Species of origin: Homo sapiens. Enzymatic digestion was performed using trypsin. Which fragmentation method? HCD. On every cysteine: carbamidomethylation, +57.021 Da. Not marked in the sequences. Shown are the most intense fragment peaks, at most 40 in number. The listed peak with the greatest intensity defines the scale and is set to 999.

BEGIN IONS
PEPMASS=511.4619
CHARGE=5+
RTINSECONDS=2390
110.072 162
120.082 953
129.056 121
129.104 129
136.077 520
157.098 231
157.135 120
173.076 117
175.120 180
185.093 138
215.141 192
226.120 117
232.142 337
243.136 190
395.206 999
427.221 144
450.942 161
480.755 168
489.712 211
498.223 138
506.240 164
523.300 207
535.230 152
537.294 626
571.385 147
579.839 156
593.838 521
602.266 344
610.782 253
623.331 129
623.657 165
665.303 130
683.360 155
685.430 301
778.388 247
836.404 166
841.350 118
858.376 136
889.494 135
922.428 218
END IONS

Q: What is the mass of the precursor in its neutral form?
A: 2552.273 Da, which is the difference m/z − 1.00728 multiplied by 5.

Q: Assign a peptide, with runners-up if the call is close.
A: SPLEKPHNGLLFPQHGDYQYGR, 99%

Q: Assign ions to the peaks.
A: 175.120 -> y1, 232.142 -> y2, 395.206 -> y3, 858.376 -> y7, 498.223 -> y8++, 610.782 -> y10++, 185.093 -> b2, 427.221 -> b4, 480.755 -> b9++, 537.294 -> b10++, 593.838 -> b11++, 506.240 -> y4-NH3, 841.350 -> y7-NH3, 489.712 -> y8-NH3++, 602.266 -> y10-NH3++, 157.098 -> a2, 215.141 -> int LE-CO, 226.120 -> int PQ, 243.136 -> int LE, 535.230 -> int PQHGD, 110.072 -> Imm-H, 120.082 -> Imm-F, 136.077 -> Imm-Y

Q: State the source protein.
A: Solute carrier family 35 member E1 (SLC35E1, Q96K37), residues 363 to 384.

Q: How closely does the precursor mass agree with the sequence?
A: Error +6.7 ppm vs. calculated m/z 511.4585.

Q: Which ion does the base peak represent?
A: m/z 395.206 corresponds to y3, i.e. the last 3 residues (YGR), charge 1+.

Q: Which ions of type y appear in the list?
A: y1, y2, y3, y7, y8 and y10.